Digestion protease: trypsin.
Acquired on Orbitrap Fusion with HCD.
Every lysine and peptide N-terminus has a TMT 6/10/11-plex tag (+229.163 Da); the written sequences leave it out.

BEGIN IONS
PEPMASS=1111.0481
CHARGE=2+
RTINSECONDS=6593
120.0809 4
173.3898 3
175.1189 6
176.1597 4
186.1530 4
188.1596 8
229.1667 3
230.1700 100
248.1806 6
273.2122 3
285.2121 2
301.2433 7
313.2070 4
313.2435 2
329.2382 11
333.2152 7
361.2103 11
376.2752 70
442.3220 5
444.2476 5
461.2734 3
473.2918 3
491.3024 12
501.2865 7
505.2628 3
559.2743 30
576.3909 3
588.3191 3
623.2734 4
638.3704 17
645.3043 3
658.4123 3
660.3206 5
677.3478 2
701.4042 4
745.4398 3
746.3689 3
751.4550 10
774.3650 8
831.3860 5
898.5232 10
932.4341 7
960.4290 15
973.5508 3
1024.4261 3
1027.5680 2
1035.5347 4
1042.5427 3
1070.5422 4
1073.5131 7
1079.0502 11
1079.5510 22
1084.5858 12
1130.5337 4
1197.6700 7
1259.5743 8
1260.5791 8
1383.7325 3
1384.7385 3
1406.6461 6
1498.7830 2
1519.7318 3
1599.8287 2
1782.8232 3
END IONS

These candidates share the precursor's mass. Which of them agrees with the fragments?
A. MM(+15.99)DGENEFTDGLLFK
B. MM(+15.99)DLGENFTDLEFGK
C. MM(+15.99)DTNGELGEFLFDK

Choose C, MM(+15.99)DTNGELGEFLFDK.

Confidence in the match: probable
Next best: M(+15.99)MDTNGELGEFLFDK (unlikely)
Marked peaks, assuming the first:
cleaved tag	230.1700
y1	376.2752
b3-CH4SO	559.2743
precursor-CH4SO(2+) M+1	1079.5510
y3	638.3704
b7-CH4SO	960.4290
y2	491.3024
y7	1084.5858
precursor-CH4SO(2+)	1079.0502
b1	361.2103
y4	751.4550
y5	898.5232
b5-CH4SO	774.3650
b10-CH4SO M+1	1260.5791
b10-CH4SO	1259.5743
b8-CH4SO	1073.5131
y8	1197.6700
a1	333.2152
b11-CH4SO	1406.6461
b2-CH4SO	444.2476
b6-CH4SO	831.3860
b4-CH4SO	660.3206
imm(F)	120.0809
b3	623.2734
b9-CH4SO	1130.5337
y10 M+1	1384.7385
y2-H2O	473.2918
b12-CH4SO	1519.7318
b7	1024.4261
y10	1383.7325
y6	1027.5680